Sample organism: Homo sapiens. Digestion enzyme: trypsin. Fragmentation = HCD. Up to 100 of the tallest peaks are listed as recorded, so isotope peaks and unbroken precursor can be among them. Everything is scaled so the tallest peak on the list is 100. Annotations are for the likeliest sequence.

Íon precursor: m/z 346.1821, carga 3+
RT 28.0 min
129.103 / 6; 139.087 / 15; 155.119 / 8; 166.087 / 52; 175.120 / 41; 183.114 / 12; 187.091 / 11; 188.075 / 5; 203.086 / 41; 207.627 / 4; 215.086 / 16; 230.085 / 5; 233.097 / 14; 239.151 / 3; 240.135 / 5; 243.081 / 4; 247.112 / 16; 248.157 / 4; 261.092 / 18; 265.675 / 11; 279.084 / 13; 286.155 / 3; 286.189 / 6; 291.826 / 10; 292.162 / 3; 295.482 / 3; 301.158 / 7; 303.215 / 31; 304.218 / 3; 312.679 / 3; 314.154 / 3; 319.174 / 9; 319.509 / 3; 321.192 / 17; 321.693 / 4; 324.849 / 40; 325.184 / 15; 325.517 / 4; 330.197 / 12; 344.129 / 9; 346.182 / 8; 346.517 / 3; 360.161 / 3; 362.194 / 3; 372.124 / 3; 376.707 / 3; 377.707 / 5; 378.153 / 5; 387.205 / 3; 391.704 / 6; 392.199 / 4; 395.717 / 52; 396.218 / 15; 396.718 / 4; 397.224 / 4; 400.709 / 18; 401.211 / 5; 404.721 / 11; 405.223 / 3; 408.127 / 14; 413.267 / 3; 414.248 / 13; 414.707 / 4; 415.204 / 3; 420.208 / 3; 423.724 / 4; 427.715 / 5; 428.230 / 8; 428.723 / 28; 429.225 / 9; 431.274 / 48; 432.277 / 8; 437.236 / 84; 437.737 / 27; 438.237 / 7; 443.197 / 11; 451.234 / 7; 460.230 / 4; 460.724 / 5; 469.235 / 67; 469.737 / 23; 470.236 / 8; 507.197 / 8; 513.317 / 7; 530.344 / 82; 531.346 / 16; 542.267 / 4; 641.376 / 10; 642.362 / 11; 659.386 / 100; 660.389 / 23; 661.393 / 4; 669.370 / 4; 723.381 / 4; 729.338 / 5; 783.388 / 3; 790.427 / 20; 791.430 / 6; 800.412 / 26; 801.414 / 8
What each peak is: 175.120 y1 +R | 303.215 y2 +K | 431.274 y3 +Q | 530.344 y4 +V | 265.675 y4(2+) | 659.386 y5 +E | 330.197 y5(2+) | 790.427 y6 +M | 395.717 y6(2+) | 469.235 y7(2+) +M(ox) | 247.112 b2 +VM(ox) | 378.153 b3 +M | 507.197 b4 +E | 286.189 y2-17 | 414.248 y3-17 | 207.627 y3-17(2+) | 513.317 y4-17 | 641.376 y5-18 | 642.362 y5-17 | 321.192 y5-18(2+) | 387.205 y6-17(2+) | 437.236 y7-64(2+) | 460.230 y7-18(2+) | 460.724 y7-17(2+) | 183.114 b2-64 | 314.154 b3-64 | 443.197 b4-64 | 542.267 b5-64 | 324.849 prec-64(3+) | 346.182 prec(3+) | 233.097 int(ME-28) | 243.081 int(ME-18) | 261.092 int(ME) | 279.084 int(M(ox)M) | 360.161 int(MEV) | 408.127 int(M(ox)ME) | 304.218 y2 M+1 | 321.693 y5-18(2+) M+1 | 325.184 prec-64(3+) M+1 | 325.517 prec-64(3+) M+2 | 346.517 prec(3+) M+1 | 396.218 y6(2+) M+1 | 396.718 y6(2+) M+2 | 432.277 y3 M+1 | 437.737 y7-64(2+) M+1 | 438.237 y7-64(2+) M+2 | 469.737 y7(2+) M+1 | 470.236 y7(2+) M+2 | 531.346 y4 M+1 | 660.389 y5 M+1 | 661.393 y5 M+2 | 791.430 y6 M+1
Sequence: VM(ox)MEVQKR (near certain, 99%)
Modified residues: oxidation on M2
Formula: C42H77N13O13S2
Error: +3.8 ppm
Share of listed intensity explained: 70%
Observed mass: 1035.524 Da
Order taken from the database: none